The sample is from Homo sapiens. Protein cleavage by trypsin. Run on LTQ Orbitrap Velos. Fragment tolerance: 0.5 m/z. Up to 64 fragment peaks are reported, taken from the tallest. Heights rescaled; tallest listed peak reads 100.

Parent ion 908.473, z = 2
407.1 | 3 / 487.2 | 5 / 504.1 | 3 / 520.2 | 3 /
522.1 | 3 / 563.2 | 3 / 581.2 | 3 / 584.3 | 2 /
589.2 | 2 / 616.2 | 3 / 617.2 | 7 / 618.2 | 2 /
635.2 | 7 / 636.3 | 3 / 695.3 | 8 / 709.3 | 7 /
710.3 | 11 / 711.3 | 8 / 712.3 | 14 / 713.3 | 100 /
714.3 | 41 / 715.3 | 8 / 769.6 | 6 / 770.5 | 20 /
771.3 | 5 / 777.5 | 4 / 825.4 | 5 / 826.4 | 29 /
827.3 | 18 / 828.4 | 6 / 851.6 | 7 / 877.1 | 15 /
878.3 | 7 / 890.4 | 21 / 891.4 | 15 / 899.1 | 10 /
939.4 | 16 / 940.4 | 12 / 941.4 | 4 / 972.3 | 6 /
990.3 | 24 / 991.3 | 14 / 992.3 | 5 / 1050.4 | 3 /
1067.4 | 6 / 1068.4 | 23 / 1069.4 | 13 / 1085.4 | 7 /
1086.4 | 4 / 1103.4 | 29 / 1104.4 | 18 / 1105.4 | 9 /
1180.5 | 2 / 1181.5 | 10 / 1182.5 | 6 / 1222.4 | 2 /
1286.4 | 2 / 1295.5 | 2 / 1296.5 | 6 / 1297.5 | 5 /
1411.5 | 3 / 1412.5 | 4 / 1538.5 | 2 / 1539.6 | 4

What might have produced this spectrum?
{"IYGADDIELLPEAQHK[Label:2H(4)]": "near certain"}

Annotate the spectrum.
| m/z | ion |
|---|---|
| 487.2 | y4 |
| 520.2 | b5 |
| 616.2 | y5 |
| 617.2 | b6-H2O |
| 618.2 | b6-H2O isotope |
| 635.2 | b6 |
| 636.3 | b6 isotope |
| 695.3 | y6-H2O |
| 713.3 | y6 |
| 714.3 | y6 isotope |
| 770.5 | y14(2+) |
| 826.4 | y7 |
| 827.3 | y7 isotope |
| 877.1 | b8 |
| 878.3 | b8 isotope |
| 899.1 | prec-H2O(2+) |
| 939.4 | y8 |
| 940.4 | y8 isotope |
| 972.3 | b9-H2O |
| 990.3 | b9 |
| 991.3 | b9 isotope |
| 1050.4 | y9-H2O |
| 1068.4 | y9 |
| 1069.4 | y9 isotope |
| 1085.4 | b10-H2O |
| 1086.4 | b10-H2O isotope |
| 1103.4 | b10 |
| 1104.4 | b10 isotope |
| 1181.5 | y10 |
| 1296.5 | y11 |
| 1297.5 | y11 isotope |
| 1539.6 | y14 |

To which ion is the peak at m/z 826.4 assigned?
m/z 826.4, ion y7, the last 7 residues (LPEAQHK), charge 1+.

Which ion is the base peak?
Peak m/z 713.3 -> y6: the last 6 residues (PEAQHK), charge 1+.

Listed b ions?
b5, b6, b8, b9 and b10.